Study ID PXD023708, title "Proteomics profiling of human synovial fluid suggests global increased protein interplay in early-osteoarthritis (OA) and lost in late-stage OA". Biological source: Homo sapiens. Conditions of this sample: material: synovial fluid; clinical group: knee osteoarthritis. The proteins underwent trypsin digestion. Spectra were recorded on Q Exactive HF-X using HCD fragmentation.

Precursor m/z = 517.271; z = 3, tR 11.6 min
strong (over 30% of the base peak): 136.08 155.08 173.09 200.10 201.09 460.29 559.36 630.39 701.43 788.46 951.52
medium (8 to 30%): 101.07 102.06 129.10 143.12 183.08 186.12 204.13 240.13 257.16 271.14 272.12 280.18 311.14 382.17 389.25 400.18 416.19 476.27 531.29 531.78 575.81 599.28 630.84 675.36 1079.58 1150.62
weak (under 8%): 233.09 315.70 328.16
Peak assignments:
204.13,y2 +GK
389.25,y3 +K[+57.0215]
460.29,y4 +A
559.36,y5 +V
280.18,y5(2+)
630.39,y6 +A
315.70,y6(2+)
701.43,y7 +A
788.46,y8 +S
951.52,y9 +Y
476.27,y9(2+)
1079.58,y10 +Q
1150.62,y11 +A
575.81,y11(2+)
675.36,y13(2+) +AQ
201.09,b2 +AE
272.12,b3 +A
400.18,b4 +Q
599.28,b6 +AQ
129.10,y1-H2O
186.12,y2-H2O
531.29,y10-H2O(2+)
531.78,y10-NH3(2+)
630.84,y12-H2O(2+)
183.08,b2-H2O
382.17,b4-H2O
173.09,a2
200.10,internal AQ
257.16,internal AK[+57.0215]
271.14,internal AQA
328.16,internal QAQ
101.07,imm Q
102.06,imm E
136.08,imm Y
Peptide matches:
* AEAQAQYSAAVAK[+57.0215]GK - likely
Observed mass: 1548.791 Da